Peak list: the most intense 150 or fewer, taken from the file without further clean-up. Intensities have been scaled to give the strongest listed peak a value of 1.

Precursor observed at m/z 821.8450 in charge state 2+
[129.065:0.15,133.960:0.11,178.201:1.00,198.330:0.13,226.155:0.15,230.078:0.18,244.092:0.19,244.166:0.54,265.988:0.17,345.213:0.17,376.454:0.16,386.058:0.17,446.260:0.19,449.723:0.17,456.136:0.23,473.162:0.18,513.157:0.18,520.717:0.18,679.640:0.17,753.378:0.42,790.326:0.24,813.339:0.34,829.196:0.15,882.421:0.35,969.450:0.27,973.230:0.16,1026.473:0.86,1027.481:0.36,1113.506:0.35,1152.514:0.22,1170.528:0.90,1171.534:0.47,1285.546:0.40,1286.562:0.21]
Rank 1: GADNDGSGSESGYTTPK (99%)
PTMs: none
Monoisotopic mass: 1641.6754 Da
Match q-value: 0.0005
Neutral mass: 1641.675 Da
Peak assignments:
| m/z | ion |
|---|---|
| 244.166 | y2 |
| 345.213 | y3 |
| 446.260 | y4 |
| 753.378 | y7 |
| 882.421 | y8 |
| 969.450 | y9 |
| 1026.473 | y10 |
| 1113.506 | y11 |
| 1170.528 | y12 |
| 1285.546 | y13 |
| 129.065 | b2 |
| 244.092 | b3 |
| 473.162 | b5 |
| 226.155 | y2-H2O |
| 1152.514 | y12-H2O |
| 456.136 | b5-NH3 |
| 513.157 | b6-NH3 |
| 813.339 | p-NH3++ |
| 230.078 | internal DN |
| 1027.481 | y10 13C |
| 1171.534 | y12 13C |

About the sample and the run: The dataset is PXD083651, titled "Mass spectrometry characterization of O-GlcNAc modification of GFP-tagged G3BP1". Organisms in this study: Homo sapiens and Rattus norvegicus. Experimental condition: strain: H9c2; material: cardiomyoblast cells, GFP-Trap eluate gel band; genotype: overexpression of human EGFP-G3BP1 (adenovirus); dose: MOI 50; time: 24 h after transduction; medium: DMEM with 10% fetal bovine serum; extract: GFP-Trap pull-down, in-gel trypsin digest; fraction: gel bands a-b (~79 kDa doublet). Protease used: trypsin. Spectra were recorded on Orbitrap Fusion Lumos using HCD fragmentation.